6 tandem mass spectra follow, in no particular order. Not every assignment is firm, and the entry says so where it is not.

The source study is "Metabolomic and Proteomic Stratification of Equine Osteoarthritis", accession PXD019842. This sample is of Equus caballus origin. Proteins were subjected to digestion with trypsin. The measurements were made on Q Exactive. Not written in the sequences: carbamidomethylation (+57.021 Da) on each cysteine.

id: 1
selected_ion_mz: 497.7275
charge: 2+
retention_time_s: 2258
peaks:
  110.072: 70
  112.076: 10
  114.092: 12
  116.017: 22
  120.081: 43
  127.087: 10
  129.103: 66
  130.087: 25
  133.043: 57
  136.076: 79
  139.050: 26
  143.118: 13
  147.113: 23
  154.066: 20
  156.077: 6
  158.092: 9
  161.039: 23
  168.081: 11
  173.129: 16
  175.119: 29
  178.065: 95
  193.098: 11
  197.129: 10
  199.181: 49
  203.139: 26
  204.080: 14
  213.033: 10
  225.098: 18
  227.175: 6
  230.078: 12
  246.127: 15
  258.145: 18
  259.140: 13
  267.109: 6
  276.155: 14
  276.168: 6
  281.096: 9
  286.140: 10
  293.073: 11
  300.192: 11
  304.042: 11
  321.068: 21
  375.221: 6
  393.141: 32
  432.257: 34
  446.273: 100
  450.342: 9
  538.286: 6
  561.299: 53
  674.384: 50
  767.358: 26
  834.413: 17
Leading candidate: CCLDGLTR, probability 0.99
Annotation:
- 175.119: y1 +R
- 276.168: y2 +T
- 446.273: y4 +GL
- 561.299: y5 +D
- 674.384: y6 +L
- 834.413: y7 +C
- 321.068: b2 +CC
- 158.092: y1-NH3
- 259.140: y2-NH3
- 133.043: a1
- 293.073: a2
- 286.140: internal LDG

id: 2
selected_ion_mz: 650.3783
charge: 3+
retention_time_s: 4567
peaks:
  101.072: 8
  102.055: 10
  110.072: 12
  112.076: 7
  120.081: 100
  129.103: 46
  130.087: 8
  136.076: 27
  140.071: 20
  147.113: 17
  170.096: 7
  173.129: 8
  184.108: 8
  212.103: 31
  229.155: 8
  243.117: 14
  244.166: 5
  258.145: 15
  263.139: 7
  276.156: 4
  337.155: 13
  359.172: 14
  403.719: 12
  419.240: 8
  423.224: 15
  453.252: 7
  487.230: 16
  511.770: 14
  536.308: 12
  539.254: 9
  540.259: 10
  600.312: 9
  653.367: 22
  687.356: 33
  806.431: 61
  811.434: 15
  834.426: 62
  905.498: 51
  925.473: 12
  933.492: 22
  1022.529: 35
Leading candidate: KNYRIMVSIVMGIPTVK, probability 0.60
Annotation:
- 147.113: y1 +K
- 806.431: b6
- 403.719: b6^2
- 905.498: b7 +V
- 453.252: b7^2
- 129.103: y1-H2O
- 130.087: y1-NH3
- 229.155: y2-NH3
- 136.076: imm Y

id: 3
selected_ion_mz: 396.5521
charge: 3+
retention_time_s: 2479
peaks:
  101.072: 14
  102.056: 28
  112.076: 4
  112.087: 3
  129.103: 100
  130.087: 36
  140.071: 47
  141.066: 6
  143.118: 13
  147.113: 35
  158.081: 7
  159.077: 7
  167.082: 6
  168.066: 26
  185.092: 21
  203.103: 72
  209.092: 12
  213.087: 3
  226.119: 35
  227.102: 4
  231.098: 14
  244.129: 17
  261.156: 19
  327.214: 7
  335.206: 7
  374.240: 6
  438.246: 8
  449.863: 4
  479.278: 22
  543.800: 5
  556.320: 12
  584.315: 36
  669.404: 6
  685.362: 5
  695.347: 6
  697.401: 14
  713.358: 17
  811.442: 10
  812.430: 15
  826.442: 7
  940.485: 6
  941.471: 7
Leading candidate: KDNKQEAINK, probability 0.90
Annotation:
- 147.113: y1 +K
- 261.156: y2 +N
- 374.240: y3 +I
- 244.129: b2 +KD
- 129.103: y1-H2O
- 130.087: y1-NH3
- 556.320: y5-H2O
- 685.362: y6-NH3
- 226.119: b2-H2O
- 227.102: b2-NH3
- 101.072: imm Q
- 102.056: imm E

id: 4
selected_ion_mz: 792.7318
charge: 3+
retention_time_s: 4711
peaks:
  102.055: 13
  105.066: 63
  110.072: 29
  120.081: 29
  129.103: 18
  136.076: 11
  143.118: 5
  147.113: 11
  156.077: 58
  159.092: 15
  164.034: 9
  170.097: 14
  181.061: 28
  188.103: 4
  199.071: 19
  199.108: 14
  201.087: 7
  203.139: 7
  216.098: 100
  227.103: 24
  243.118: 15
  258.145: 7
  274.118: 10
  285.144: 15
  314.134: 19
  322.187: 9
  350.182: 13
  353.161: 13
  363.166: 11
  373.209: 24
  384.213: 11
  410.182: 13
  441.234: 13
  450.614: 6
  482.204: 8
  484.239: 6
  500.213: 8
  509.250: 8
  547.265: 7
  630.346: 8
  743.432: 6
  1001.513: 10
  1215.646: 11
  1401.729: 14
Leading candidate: SQFPESWLWTIEELKEPEK, probability 0.99
Annotation:
- 147.113: y1 +K
- 373.209: y3 +PE
- 630.346: y5 +KE
- 743.432: y6 +L
- 1001.513: y8 +EE
- 1215.646: y10 +TI
- 1401.729: y11 +W
- 216.098: b2 +SQ
- 363.166: b3 +F
- 129.103: y1-H2O
- 258.145: y2-H2O
- 484.239: y4-H2O
- 243.118: y4-NH3^2
- 199.071: b2-NH3
- 188.103: a2
- 314.134: internal PES
- 500.213: internal PESW
- 102.055: imm E
- 120.081: imm F
- 159.092: imm W

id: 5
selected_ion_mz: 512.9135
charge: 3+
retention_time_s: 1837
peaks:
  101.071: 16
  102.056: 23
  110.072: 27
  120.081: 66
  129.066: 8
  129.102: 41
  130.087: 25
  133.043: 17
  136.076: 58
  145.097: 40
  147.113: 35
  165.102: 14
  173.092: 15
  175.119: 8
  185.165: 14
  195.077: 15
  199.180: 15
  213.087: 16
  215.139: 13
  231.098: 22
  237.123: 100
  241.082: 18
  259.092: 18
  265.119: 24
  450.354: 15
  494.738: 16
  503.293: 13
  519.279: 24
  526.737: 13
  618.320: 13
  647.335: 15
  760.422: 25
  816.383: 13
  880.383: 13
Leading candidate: EEILTADM[+15.9949]DAERK, probability 0.99
Annotation:
- 147.113: y1 +K
- 503.293: y4 +AER
- 618.320: y5 +D
- 880.383: y7 +DM[+15.9949]
- 526.737: y9^2 +TA
- 259.092: b2 +EE
- 129.102: y1-H2O
- 130.087: y1-NH3
- 816.383: y7-CH4SO
- 494.738: y9-CH4SO^2
- 241.082: b2-H2O
- 102.056: a1
- 231.098: a2

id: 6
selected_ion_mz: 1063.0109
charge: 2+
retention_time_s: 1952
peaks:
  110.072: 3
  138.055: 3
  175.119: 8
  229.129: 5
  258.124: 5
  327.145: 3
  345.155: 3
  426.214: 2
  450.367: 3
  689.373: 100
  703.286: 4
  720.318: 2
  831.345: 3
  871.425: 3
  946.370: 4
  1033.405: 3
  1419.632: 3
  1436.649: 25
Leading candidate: NYTGESQTERAAAGAAFPQR, probability 0.60
Annotation:
- 175.119: y1 +R
- 689.373: y6
- 1436.649: b14
- 871.425: y9-NH3
- 1419.632: b14-NH3